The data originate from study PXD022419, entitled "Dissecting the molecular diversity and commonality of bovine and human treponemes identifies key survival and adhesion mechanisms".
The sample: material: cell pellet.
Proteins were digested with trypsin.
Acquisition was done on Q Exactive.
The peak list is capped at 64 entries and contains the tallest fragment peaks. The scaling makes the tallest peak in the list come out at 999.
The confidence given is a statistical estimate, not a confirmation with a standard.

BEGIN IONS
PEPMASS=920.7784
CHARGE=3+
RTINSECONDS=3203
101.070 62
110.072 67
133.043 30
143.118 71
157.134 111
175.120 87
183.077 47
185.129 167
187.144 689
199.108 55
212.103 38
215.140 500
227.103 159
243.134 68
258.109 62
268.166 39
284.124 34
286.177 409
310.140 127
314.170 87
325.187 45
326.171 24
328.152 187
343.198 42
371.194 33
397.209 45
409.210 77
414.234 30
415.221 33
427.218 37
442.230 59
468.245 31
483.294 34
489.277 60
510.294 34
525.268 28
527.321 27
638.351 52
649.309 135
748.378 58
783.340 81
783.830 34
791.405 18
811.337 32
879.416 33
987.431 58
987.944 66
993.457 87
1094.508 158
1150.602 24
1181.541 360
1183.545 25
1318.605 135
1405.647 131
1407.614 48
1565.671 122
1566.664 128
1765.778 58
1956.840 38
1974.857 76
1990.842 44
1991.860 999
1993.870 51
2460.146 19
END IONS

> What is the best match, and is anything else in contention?
TIALEAGIPETVC(+57.02)SHSTNMVC(+57.02)GSGLR, probability 98%

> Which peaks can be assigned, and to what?
1991.860 = y18; 187.144 = a2; 215.140 = b2; 286.177 = b3; 1181.541 = y11; 328.152 = internal-PET; 185.129 = internal-IA; 227.103 = internal-PE; 1094.508 = y10; 649.309 = y6; 1318.605 = y12; 1405.647 = y13; 1566.664 = y14 M+1; 310.140 = internal-PET-H2O; 1565.671 = y14; 157.134 = internal-IA-CO; 175.120 = y1; 993.457 = y9; 314.170 = internal-ALE; 783.340 = y14++; 1974.857 = y18-NH3; 243.134 = internal-LE; 110.072 = imm(H); 987.944 = y18-NH3++; 258.109 = internal-EAG; 489.277 = y5; 987.431 = y18-H2O++; 1765.778 = y16; 748.378 = y7; 199.108 = internal-PE-CO; 638.351 = b7-H2O; 397.209 = internal-GIPE; 268.166 = b3-H2O; 427.218 = internal-PETV; 510.294 = b5-H2O; 371.194 = internal-LEAG; 879.416 = y8; 133.043 = imm(C(cam))

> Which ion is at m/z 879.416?
The ion y8 accounts for m/z 879.416: the last 8 residues (MVCGSGLR), charge 1+.

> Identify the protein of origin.
Acetyl-CoA C-acetyltransferase (HMPREF9195_01621, A0AA87TEM2, Treponema medium), residues 70 to 95.